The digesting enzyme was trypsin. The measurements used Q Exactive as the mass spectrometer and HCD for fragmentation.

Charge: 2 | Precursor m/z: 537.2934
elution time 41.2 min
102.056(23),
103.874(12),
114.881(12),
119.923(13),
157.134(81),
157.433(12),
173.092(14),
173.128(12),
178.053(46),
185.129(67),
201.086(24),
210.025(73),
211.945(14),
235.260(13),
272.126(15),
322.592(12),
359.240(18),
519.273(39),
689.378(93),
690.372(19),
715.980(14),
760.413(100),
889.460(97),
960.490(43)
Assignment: LAEAGLC[Carbamidomethyl]ALR
P(correct): 0.99
Modifications: carbamidomethylation on C7
Calculated monoisotopic mass: 1072.5699 Da
Mass error: +2.2 ppm
Observed mass: 1072.572 Da
Fragment annotation:
| m/z | ion |
|---|---|
| 760.413 | y7 |
| 889.460 | y8 |
| 689.378 | y6 |
| 157.134 | a2 |
| 185.129 | b2 |
| 960.490 | y9 |
| 519.273 | y4 |
| 201.086 | int. AE |
| 102.056 | imm. E |
| 359.240 | y3 |
| 272.126 | int. AEA |
| 173.092 | int. AE-CO |